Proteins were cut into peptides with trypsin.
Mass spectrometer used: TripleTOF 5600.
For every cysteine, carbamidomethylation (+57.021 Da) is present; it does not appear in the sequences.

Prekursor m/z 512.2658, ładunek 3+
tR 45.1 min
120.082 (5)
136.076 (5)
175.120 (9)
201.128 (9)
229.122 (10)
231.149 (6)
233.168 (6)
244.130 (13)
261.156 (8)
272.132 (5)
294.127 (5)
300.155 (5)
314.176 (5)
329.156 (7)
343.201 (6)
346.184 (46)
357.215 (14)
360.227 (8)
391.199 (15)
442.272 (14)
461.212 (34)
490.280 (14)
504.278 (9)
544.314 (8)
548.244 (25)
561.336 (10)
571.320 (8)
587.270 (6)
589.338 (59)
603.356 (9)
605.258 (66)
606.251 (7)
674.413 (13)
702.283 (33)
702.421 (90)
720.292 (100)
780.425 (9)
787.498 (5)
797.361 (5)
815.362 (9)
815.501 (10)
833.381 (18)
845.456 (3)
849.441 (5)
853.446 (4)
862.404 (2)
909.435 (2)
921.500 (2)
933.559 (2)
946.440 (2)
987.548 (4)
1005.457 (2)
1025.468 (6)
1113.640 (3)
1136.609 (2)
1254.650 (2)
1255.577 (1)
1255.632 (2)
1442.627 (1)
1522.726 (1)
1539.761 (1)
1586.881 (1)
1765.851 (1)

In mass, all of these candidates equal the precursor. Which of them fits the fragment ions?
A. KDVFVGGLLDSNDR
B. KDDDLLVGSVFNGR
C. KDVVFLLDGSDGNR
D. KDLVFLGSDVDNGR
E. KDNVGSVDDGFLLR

Select C (KDVVFLLDGSDGNR).

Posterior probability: 0.99
Assigned peaks:
- imm(F), 120.08
- y1, 175.12
- b2, 244.13
- y2-NH3, 272.13
- y6-H2O++, 294.13
- y3-NH3, 329.16
- b3, 343.20
- y3, 346.18
- int VFL, 360.23
- b4, 442.27
- y4, 461.21
- y5, 548.24
- b5-H2O, 571.32
- b5, 589.34
- y6, 605.26
- y7-H2O, 702.28
- b6, 702.42
- y7, 720.29
- y8-H2O, 815.36
- b7, 815.50
- y8, 833.38
- b9, 987.55